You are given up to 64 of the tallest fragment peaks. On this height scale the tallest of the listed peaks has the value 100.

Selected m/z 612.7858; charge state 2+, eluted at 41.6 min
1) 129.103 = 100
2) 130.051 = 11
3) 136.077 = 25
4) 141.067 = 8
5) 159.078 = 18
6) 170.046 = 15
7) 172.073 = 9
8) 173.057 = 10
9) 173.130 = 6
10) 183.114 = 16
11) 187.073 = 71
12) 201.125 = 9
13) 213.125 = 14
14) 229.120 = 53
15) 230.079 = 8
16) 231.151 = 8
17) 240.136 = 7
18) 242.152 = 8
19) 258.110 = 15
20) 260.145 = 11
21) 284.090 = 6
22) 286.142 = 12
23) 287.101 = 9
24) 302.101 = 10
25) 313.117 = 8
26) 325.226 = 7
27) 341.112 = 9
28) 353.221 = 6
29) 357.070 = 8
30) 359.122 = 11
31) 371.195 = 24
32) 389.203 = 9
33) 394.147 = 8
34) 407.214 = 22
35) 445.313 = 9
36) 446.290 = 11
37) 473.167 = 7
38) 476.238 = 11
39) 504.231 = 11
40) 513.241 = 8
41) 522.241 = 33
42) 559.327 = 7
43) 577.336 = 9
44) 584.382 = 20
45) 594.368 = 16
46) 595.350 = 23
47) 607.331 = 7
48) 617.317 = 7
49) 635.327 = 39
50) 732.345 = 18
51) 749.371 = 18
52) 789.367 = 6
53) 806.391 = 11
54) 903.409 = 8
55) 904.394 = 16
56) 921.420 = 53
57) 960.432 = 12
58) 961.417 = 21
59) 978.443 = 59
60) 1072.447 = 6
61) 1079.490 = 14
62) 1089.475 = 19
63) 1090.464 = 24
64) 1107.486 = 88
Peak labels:
  159.078 internal GE-28
  172.073 internal NG
  173.057 internal GD
  187.073 internal GE
  229.120 y2-18
  230.079 internal GDG
  260.145 b2
  284.090 internal DGE-18
  286.142 y3-18
  287.101 internal NGD
  302.101 internal DGE
  359.122 internal GDGE
  389.203 b3-18
  394.147 internal MFD
  407.214 b3
  504.231 b4-18
  522.241 b4
  607.331 a5
  617.317 b5-18
  635.327 b5
  732.345 b6-17
  749.371 b6
  789.367 b7-17
  806.391 b7
  903.409 b8-18
  904.394 b8-17
  921.420 b8
  960.432 b9-18
  961.417 b9-17
  978.443 b9
  1079.490 a10
  1089.475 b10-18
  1090.464 b10-17
  1107.486 b10
Ranking:
1. KMFDLNGDGEV, probability 0.99
Theoretical neutral mass: 1223.5492 Da
Mass error: +6.4 ppm
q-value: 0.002
From protein: Calcium uptake protein 1, mitochondrial (MICU1, Q9BPX6)
Measured neutral mass: 1223.557 Da

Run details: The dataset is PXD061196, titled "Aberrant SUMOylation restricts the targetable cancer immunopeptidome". The biological source of the sample is Homo sapiens. Sample details: strain: Karpas-1106P; material: cells (cell line); health: primary mediastinal large B-cell lymphoma; extract: HLA class-I bound peptides (W6/32 immunopurification). Digestion: none; peptides measured without protease treatment. Peptides were fragmented with HCD and the spectra were recorded on Q Exactive.